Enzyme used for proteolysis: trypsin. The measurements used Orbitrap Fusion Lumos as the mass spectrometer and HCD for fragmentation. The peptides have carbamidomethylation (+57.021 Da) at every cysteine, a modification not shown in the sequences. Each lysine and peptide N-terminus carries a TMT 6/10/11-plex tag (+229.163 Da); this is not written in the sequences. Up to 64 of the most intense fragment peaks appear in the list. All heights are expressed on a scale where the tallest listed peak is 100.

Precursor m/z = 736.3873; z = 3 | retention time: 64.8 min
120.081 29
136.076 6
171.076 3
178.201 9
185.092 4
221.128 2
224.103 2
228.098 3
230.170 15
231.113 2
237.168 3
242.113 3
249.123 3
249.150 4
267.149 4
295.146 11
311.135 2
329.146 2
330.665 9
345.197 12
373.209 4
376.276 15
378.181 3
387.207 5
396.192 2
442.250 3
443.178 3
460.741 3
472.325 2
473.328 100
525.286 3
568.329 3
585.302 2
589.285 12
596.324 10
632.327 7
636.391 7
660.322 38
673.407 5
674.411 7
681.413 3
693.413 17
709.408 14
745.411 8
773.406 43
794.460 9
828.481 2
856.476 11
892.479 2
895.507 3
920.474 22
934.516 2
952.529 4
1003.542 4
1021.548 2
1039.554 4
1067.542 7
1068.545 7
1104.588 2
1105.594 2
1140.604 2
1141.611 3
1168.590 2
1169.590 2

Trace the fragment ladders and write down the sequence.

The precursor, m/z 736.3873 with charge state 3+, has neutral mass 2206.140 Da.

y-ion series, C-terminus onward, starting at 19.018 (water plus a proton):
y1 376.276: +357.258 = K(+229.16)
y2 473.328: +97.052 = P
y3 636.391: +163.063 = Y
y4 693.413: +57.022 = G
y5 794.460: +101.047 = T
y6 895.507: +101.047 = T
y7 952.529: +57.022 = G
y8 1039.554: +87.025 = S
y9 1140.604: +101.050 = T
Difference between MH+ and the last y ion: 1066.54 = an open gap

The b series goes from the N-terminus, and its starting value is a proton (1.007):
b1 345.197: +344.190 = D with the terminal +229.16
b2 442.250: +97.053 = P
b3 589.285: +147.035 = M(+15.99)
b4 660.322: +71.037 = A
b5 773.406: +113.084 = L/I
b6 920.474: +147.068 = F
b7 1067.542: +147.068 = F
b8 1168.590: +101.048 = T

We match the spectrum to DPM(ox)AIFFTSGTTGYPK, calculated mass 2206.139 Da. The steps do not tell L from I, so the letters chosen there are not shown by the ladders.

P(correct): 99%
Peak identities: 120.081: imm(F), 136.076: imm(Y), 221.128: FT-CO internal, 230.170: tag ion, 231.113: FT-H2O internal, 237.168: y2²⁺, 249.123: FT internal, 267.149: FF-CO internal, 295.146: FF internal, 345.197: b1, 376.276: y1, 378.181: FFT-H2O internal, 396.192: FFT internal, 442.250: b2, 473.328: y2, 525.286: b3-CH4SO, 589.285: b3, 596.324: b4-CH4SO, 632.327: a4, 636.391: y3, 660.322: b4, 693.413: y4, 709.408: b5-CH4SO, 745.411: a5, 773.406: b5, 794.460: y5, 856.476: b6-CH4SO, 892.479: a6, 895.507: y6, 920.474: b6, 934.516: y7-H2O, 952.529: y7, 1003.542: b7-CH4SO, 1021.548: y8-H2O, 1039.554: y8, 1067.542: b7, 1068.545: b7 M+1, 1104.588: b8-CH4SO, 1105.594: b8-CH4SO M+1, 1140.604: y9, 1168.590: b8, 1169.590: b8 M+1